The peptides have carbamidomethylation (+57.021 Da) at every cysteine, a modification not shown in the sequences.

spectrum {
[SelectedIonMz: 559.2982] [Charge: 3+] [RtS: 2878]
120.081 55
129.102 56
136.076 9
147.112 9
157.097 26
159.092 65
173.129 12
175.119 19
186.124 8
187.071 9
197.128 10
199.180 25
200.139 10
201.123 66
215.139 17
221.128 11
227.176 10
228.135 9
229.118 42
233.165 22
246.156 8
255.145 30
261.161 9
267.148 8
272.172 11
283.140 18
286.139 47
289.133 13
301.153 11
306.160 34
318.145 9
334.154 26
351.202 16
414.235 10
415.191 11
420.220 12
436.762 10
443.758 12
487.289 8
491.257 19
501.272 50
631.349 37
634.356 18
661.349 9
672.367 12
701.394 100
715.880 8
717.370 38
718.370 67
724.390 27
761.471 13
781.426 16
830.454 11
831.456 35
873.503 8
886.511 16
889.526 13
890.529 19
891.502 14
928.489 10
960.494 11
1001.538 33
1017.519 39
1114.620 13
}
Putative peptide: VEWFLN(+0.98)GKPLAASSR
Assignment confidence: 99%
Alternative assignments: none found
Calculated mass: 1674.8730 Da
Error: -0.1 ppm
Backbone bonds with an ion: 9 of 14
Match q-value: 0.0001
Source protein: Titin (PSYICH_LOCUS13344, A0A9P0D1M7)
Protein's organism: Psylliodes chrysocephalus
Precursor neutral mass: 1674.873 Da
Matched peaks:
120.08 → immonium F
159.09 → immonium W
175.12 → y1
186.12 → internal GK
201.12 → a2
229.12 → b2
233.17 → internal FL-CO
261.16 → internal FL
286.14 → internal LN(+0.98)G
301.15 → internal N(+0.98)GK
306.16 → internal WF-CO
334.15 → internal WF
351.20 → y7++
414.24 → internal LN(+0.98)GK
420.22 → y4
443.76 → y9++
491.26 → y5
501.27 → y10++
631.35 → y12++
701.39 → y7
715.88 → y13-NH3++
724.39 → y13++
886.51 → y9
1001.54 → y10
1114.62 → y11

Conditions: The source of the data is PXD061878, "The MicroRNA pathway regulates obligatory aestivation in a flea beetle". The sample analysed here came from Psylliodes chrysocephalus. Sample conditions: material: whole body, adult females (pool of 4). Digestion enzyme: trypsin. Note that the data were acquired on Q Exactive with HCD fragmentation.